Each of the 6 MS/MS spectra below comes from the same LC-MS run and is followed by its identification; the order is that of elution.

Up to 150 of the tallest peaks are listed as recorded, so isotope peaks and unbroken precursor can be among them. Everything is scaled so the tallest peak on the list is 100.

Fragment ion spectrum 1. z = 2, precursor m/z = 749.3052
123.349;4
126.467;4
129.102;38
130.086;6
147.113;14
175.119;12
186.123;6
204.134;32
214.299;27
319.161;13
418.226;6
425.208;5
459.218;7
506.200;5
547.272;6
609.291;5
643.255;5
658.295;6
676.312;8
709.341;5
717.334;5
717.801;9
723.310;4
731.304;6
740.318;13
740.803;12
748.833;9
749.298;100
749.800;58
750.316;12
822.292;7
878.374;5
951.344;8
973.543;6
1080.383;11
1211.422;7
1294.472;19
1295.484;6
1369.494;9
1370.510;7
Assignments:
ion	m/z
y1	147.113
y2	204.134
y3	319.161
y4	418.226
y5	547.272
y6	676.312
y8	878.374
y13	1369.494
b2	186.123
b5	459.218
b8	822.292
b9	951.344
b10	1080.383
b12	1294.472
y1-H2O	129.102
y1-NH3	130.086
parent²⁺	749.298
parent²⁺ isotope	749.800
b12 isotope	1295.484
Best candidate: KGTGDC[+58.0055]SDEEVDGK
Assignment confidence: 90%
Runners-up: none in contention

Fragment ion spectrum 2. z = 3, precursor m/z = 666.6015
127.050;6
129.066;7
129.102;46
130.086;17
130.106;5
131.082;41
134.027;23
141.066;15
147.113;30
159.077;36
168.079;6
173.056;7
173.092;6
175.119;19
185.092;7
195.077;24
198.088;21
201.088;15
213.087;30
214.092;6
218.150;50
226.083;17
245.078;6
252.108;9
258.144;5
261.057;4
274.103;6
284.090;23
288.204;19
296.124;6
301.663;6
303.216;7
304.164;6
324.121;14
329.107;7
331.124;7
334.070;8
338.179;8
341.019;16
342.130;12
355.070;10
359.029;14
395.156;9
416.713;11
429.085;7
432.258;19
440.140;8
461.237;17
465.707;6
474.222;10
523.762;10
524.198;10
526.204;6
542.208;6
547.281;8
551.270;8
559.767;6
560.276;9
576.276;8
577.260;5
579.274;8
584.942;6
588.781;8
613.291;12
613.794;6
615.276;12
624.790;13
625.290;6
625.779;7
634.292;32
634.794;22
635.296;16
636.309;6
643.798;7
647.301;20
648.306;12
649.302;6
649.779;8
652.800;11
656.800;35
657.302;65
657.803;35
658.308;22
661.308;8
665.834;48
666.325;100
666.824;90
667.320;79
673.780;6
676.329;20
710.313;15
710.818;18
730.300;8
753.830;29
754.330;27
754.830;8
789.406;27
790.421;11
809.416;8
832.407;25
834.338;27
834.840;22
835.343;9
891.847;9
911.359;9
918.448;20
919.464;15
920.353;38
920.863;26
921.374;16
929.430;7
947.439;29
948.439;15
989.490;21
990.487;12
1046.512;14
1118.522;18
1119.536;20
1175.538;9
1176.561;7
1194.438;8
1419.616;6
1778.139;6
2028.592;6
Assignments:
ion	m/z
y1	147.113
y2	218.150
y5	461.237
y7	647.301
y9	832.407
y9²⁺	416.713
y10	947.439
y10²⁺	474.222
y11	1046.512
y11²⁺	523.762
y12	1175.538
y13²⁺	652.800
y14	1419.616
y14²⁺	710.313
y15²⁺	753.830
y16²⁺	834.338
y17²⁺	891.847
y18²⁺	920.353
b2	159.077
b4	331.124
y1-H2O	129.102
y1-NH3	130.086
y10-H2O	929.430
y10-NH3²⁺	465.707
y12-H2O²⁺	579.274
y13-H2O²⁺	643.798
y18-H2O²⁺	911.359
b2-H2O	141.066
b3-H2O	198.088
a2	131.082
internal-TGD	274.103
internal-GDC[+58.0055]	334.070
y1-H2O isotope	130.106
y7 isotope	648.306
y14²⁺ isotope	710.818
y15²⁺ isotope	754.330
y15²⁺ 2nd isotope	754.830
y16²⁺ isotope	834.840
y16²⁺ 2nd isotope	835.343
y18²⁺ isotope	920.863
y10 isotope	948.439
Best candidate: GTGDC[+58.0055]SDEEVDGKADGADAK
Assignment confidence: 90%
Runners-up: none in contention

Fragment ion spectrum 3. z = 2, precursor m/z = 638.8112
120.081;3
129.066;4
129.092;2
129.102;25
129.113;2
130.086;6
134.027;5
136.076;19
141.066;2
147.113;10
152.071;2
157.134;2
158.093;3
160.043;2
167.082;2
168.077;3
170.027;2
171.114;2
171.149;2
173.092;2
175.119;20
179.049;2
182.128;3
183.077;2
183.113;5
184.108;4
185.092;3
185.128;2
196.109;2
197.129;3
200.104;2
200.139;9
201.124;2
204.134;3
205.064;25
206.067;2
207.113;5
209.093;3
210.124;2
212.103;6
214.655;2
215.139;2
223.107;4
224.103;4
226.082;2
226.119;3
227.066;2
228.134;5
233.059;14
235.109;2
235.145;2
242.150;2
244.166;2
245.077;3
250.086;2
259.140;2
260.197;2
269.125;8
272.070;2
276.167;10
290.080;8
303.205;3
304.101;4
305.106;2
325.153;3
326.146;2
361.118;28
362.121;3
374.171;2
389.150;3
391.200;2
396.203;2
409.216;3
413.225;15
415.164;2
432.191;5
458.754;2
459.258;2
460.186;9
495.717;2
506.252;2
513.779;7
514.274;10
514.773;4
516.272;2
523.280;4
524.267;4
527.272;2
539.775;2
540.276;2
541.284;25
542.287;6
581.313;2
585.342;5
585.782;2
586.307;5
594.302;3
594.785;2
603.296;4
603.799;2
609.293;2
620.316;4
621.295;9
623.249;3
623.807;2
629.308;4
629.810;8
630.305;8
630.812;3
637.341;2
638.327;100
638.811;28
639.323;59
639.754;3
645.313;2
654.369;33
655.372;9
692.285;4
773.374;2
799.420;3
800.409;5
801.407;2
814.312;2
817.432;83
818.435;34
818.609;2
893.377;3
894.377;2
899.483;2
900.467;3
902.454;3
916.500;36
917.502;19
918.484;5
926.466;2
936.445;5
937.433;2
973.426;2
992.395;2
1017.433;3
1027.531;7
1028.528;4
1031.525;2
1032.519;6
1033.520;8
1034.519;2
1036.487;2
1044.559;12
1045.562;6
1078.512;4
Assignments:
ion	m/z
y1	175.119
y2	276.167
y3	413.225
y4	541.284
y5	654.369
y6	817.432
y6²⁺	409.216
y7	916.500
y7²⁺	458.754
y8	1044.559
y9²⁺	603.296
b2	233.059
b3	361.118
b4	460.186
b5	623.249
y1-NH3	158.093
y2-NH3	259.140
y3-NH3	396.203
y6-H2O	799.420
y6-NH3	800.409
y8-NH3	1027.531
y8-H2O²⁺	513.779
y8-NH3²⁺	514.274
a2	205.064
a4	432.191
parent-H2O²⁺	629.810
parent²⁺	638.811
internal-QV-CO	200.139
internal-QV	228.134
internal-IQ	242.150
internal-C[+58.0055]Q	290.080
internal-C[+58.0055]QV	389.150
internal-QVY	391.200
imm(R)	129.113
imm(Y)	136.076
a2 isotope	206.067
b3 isotope	362.121
y8-NH3²⁺ isotope	514.773
y4 isotope	542.287
y9²⁺ isotope	603.799
y5 isotope	655.372
y6-NH3 isotope	801.407
y6 isotope	818.435
y7 isotope	917.502
y8-NH3 isotope	1028.528
y8 isotope	1045.562
Best candidate: AC[+58.0055]QVYIQHTR
Assignment confidence: 90%
Runners-up: none in contention

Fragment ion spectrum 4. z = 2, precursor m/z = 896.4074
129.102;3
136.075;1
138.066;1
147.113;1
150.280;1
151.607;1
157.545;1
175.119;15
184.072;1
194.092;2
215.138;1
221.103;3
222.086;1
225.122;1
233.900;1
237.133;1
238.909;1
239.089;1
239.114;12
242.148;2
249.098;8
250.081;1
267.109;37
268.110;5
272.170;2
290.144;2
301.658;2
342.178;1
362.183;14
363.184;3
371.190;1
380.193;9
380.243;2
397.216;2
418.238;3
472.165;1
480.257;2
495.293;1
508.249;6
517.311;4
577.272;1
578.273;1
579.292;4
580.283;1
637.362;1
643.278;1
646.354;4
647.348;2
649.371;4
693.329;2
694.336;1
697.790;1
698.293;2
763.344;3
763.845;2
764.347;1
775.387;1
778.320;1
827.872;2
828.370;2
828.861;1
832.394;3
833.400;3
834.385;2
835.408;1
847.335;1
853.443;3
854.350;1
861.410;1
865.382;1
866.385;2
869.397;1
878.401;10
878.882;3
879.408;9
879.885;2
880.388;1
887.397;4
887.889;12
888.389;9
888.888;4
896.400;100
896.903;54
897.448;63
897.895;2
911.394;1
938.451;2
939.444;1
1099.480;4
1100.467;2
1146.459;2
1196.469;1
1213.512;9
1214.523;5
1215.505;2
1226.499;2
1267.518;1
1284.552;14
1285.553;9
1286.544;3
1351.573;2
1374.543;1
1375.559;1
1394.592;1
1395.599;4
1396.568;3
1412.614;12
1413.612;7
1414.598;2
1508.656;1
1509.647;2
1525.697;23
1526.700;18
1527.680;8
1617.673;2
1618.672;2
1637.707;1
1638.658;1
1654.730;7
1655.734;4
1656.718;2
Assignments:
ion	m/z
y1	175.119
y2	290.144
y3	418.238
y4	517.311
y5	646.354
y6	775.387
y7	938.451
y8	1099.480
y9	1213.512
y10	1284.552
y11	1412.614
y12	1525.697
y12²⁺	763.344
y13	1654.730
y13²⁺	827.872
b2	267.109
b3	380.193
b4	508.249
b5	579.292
b6	693.329
b7	854.350
b9	1146.459
b11	1374.543
b13	1617.673
y9-NH3	1196.469
y10-NH3	1267.518
y11-H2O	1394.592
y11-NH3	1395.599
y11-H2O²⁺	697.790
y11-NH3²⁺	698.293
y12-NH3	1508.656
y13-NH3	1637.707
b2-H2O	249.098
b3-H2O	362.183
a2	239.114
a4	480.257
parent-H2O²⁺	887.397
parent-NH3²⁺	887.889
parent²⁺	896.400
internal-LQ	242.148
internal-ELQ	371.190
imm(Y)	136.075
b2 isotope	268.110
b3-H2O isotope	363.184
b6 isotope	694.336
y12²⁺ isotope	763.845
y12²⁺ 2nd isotope	764.347
y13²⁺ isotope	828.370
parent-NH3²⁺ isotope	888.389
parent-NH3²⁺ 2nd isotope	888.888
parent²⁺ isotope	896.903
y9 isotope	1214.523
y10 isotope	1285.553
y11 isotope	1413.612
y12 isotope	1526.700
b13 isotope	1618.672
y13 isotope	1655.734
Best candidate: HELQANC[+58.0055]YEEVKDR
Assignment confidence: 90%
Runners-up: none in contention

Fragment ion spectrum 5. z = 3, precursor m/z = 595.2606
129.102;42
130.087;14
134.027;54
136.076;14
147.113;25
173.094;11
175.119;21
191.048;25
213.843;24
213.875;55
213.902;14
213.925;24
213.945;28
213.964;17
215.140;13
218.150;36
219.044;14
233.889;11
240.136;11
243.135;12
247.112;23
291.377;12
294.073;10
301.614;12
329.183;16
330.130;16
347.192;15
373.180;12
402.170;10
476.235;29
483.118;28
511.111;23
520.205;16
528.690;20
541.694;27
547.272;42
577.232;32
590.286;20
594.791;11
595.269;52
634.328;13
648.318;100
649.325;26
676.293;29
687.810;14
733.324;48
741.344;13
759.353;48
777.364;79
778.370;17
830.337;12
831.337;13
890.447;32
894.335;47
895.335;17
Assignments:
ion	m/z
y1	147.113
y2	218.150
y3	347.192
y4	476.235
y5	547.272
y6	648.318
y7	777.364
y8	890.447
b4	520.205
b5	577.232
b6	676.293
b7	733.324
b8	894.335
y1-H2O	129.102
y1-NH3	130.087
y3-H2O	329.183
y7-H2O	759.353
b8-CH4SO	830.337
internal-TA	173.094
internal-GC[+58.0055]-CO	191.048
internal-LE-CO	215.140
internal-GC[+58.0055]	219.044
internal-LE	243.135
internal-AEE	330.130
y6 isotope	649.325
y7 isotope	778.370
b8-CH4SO isotope	831.337
b8 isotope	895.335
Best candidate: KM[+15.9949]EDGVGC[+58.0055]LETAEEAK
Assignment confidence: 90%
Runners-up: none in contention

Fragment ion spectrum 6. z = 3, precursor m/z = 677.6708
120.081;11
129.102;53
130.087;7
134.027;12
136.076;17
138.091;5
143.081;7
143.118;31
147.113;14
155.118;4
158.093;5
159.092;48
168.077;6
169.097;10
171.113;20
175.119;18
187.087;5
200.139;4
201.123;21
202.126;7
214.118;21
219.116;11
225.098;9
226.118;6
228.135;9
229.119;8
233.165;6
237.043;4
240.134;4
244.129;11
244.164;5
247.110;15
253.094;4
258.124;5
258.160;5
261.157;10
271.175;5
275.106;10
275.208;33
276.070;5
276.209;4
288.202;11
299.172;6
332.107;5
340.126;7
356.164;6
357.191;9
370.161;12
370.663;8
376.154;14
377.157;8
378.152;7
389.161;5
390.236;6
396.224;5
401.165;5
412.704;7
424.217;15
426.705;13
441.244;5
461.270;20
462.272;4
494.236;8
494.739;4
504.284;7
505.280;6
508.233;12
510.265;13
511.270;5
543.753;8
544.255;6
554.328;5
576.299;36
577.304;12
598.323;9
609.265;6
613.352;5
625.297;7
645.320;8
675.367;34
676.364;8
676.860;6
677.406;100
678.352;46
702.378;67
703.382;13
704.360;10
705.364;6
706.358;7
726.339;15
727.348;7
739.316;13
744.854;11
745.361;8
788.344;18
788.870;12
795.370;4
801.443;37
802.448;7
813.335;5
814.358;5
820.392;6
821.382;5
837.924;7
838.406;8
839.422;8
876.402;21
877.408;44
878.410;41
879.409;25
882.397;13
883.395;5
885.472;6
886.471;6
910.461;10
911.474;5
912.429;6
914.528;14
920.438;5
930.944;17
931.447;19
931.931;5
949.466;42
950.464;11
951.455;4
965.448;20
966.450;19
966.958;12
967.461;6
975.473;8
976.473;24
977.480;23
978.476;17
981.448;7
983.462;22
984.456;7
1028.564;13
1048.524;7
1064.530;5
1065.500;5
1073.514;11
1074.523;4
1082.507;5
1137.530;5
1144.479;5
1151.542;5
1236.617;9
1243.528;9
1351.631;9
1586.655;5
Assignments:
ion	m/z
y1	147.113
y2	275.208
y3	390.236
y4	461.270
y5	576.299
y6	675.367
y8	949.466
y9	1048.524
y11	1236.617
y12	1351.631
y13²⁺	744.854
y16²⁺	930.944
b2	171.113
b3	357.191
b7	795.370
b8	882.397
b9	983.462
b11	1243.528
b15²⁺	821.382
y1-H2O	129.102
y1-NH3	130.087
b9-H2O	965.448
b10-H2O	1064.530
a2	143.118
internal-SHD	340.126
internal-VDAD	401.165
imm(W)	159.092
y2 isotope	276.209
y4 isotope	462.272
y5 isotope	577.304
y13²⁺ isotope	745.361
b8 isotope	883.395
y16²⁺ isotope	931.447
y8 isotope	950.464
b9-H2O isotope	966.450
b9-H2O 2nd isotope	967.461
Best candidate: VAWVSHDSTVC[+58.0055]LVDADKK
Assignment confidence: 90%
Runners-up: none in contention
Another precursor seems to contribute: AAALNIVPTGTGAAK/2 at m/z 677.89, with b2 143.081, b3 214.118, b5 441.244, b6 554.328, y8 702.378, y9 801.443, y10 914.528

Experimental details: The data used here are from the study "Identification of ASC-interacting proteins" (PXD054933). Origin (species): Mus musculus. The sample: material: bone marrow-derived macrophages; genotype: wild type; treatment: LPS plus ATP; dose: LPS 500 ng/mL, ATP 5 mM; extract: anti-ASC immunoprecipitation. Proteolytic enzyme: trypsin. Peptides were fragmented with HCD and the spectra were recorded on Q Exactive HF.